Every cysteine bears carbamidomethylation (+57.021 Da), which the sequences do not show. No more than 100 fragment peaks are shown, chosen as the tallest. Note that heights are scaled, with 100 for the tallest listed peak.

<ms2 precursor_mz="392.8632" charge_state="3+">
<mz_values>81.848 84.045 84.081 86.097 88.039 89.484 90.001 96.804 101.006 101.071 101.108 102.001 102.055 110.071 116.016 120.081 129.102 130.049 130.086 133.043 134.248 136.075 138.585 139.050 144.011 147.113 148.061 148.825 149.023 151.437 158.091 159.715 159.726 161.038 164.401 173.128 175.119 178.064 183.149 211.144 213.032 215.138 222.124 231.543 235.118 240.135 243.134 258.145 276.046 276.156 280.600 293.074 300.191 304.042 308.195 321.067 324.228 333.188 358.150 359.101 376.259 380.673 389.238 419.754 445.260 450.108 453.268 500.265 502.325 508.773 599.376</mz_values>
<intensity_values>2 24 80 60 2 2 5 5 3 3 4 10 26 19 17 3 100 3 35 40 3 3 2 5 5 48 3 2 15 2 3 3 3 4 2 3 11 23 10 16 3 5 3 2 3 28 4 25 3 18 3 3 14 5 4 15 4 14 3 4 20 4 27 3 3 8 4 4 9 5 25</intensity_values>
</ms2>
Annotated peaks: y1 = 147.113, y2 = 276.156, y3 = 389.238, y4 = 502.325, y5 = 599.376, y5++ = 300.191, y8++ = 508.773, b2 = 321.067, b3 = 450.108, y1-H2O = 129.102, y1-NH3 = 130.086, y2-H2O = 258.145, y7-H2O++ = 419.754, y8-NH3++ = 500.265, b4-H2O++ = 280.600, a1 = 133.043, a2 = 293.074, internal PLL = 324.228, internal PLLE = 453.268, Imm-E-H2O = 84.045, Imm-K-NH3 = 84.081, Imm-L/I = 86.097, Imm-K = 101.108, Imm-E = 102.055
Putative peptide: CCEKPLLEK [very high]
Molecular formula: C49H85N13O16S2
Intensity explained: 66%
Bonds covered: 8 of 8
Protein match: Albumin (ALB, P02768)
Measured neutral mass: 1175.568 Da
Specificity: one end was not made by the enzyme
Stretches of unproven order: none

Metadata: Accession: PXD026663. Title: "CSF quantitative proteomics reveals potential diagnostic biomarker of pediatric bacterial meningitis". Species sampled: Homo sapiens. Sample details: material: cerebrospinal fluid. Protein cleavage by trypsin. Acquisition was done on Q Exactive. The peak lists were processed by MaxQuant, which moves fragments of known charge to their 1+ m/z.